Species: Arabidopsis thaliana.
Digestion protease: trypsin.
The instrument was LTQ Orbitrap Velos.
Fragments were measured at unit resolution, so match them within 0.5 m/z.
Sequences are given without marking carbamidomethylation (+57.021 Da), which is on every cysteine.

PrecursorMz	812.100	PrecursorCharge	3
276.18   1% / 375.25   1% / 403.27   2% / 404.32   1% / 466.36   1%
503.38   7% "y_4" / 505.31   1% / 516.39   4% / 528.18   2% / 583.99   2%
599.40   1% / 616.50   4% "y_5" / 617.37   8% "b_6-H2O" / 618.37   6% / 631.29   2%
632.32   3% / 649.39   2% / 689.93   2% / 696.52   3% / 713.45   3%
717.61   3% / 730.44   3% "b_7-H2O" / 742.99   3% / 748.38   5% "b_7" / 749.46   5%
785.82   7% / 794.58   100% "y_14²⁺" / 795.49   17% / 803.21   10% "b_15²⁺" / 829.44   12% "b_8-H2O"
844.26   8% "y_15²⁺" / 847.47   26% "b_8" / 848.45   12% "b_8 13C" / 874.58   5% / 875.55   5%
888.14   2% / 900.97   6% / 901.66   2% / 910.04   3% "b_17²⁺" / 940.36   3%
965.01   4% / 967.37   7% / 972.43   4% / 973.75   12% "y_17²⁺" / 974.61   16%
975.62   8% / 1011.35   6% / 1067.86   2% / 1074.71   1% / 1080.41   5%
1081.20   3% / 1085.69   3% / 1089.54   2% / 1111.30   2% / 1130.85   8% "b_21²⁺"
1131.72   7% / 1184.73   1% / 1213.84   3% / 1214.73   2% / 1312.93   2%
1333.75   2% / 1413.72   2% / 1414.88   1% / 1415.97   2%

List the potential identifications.
DGTTLFLVPPSDFLTDVLQVTR - 99%